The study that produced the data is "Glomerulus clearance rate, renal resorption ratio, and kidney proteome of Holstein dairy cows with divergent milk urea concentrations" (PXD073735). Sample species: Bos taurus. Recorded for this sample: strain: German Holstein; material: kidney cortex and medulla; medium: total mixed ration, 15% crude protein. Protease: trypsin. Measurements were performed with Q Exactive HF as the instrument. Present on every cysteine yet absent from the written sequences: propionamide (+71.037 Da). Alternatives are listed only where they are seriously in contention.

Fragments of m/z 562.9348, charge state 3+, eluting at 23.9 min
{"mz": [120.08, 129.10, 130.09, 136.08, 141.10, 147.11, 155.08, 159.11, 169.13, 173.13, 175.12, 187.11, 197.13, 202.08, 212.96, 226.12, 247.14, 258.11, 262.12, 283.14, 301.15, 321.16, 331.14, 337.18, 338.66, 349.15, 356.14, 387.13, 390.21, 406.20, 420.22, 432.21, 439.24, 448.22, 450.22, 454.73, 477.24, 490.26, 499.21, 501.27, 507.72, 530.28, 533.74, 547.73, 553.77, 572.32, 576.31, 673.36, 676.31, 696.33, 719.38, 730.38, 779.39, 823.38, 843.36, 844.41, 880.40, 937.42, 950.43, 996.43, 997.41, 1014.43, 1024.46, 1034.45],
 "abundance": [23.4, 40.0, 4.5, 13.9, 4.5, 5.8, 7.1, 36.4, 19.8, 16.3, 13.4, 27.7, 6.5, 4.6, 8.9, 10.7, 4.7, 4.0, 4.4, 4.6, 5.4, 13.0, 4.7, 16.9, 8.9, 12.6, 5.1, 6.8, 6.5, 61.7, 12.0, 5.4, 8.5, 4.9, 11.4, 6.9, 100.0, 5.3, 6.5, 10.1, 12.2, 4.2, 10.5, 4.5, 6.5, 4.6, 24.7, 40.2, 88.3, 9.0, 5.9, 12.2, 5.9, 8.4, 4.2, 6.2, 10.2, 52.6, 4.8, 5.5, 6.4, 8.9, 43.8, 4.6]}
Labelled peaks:
m/z 120.08: immonium F
m/z 136.08: immonium Y
m/z 175.12: y1
m/z 337.18: y7(2+)
m/z 406.20: y4
m/z 439.24: b3
m/z 477.24: y5
m/z 499.21: b8-17(2+)
m/z 507.72: b8(2+)
m/z 547.73: b9-17(2+)
m/z 576.31: y6
m/z 673.36: y7
m/z 696.33: b5
m/z 730.38: y8
m/z 950.43: b8-64
m/z 996.43: b8-18
m/z 997.41: b8-17
m/z 1014.43: b8
Peptide: KFYEQM[+15.9949]NGPVAGSSR
P(correct): 0.99
PTMs: oxidation on M6
Chemical formula: C72H111N21O24S
Backbone bonds with an ion: 8 of 14
Neutral mass: 1685.783 Da
Order not fixed by the main ion series: K1-Y3, E4-Q5, M6-N7, G12-S14
Probable second peptide in the scan: VSGGFPEESSK/2 at m/z 562.27, with y1 147.11, b2 187.11, b4 301.15, b5 448.22, y4 450.22, y6 676.31, y7 823.38, y8 880.40, y9 937.42, y10 1024.46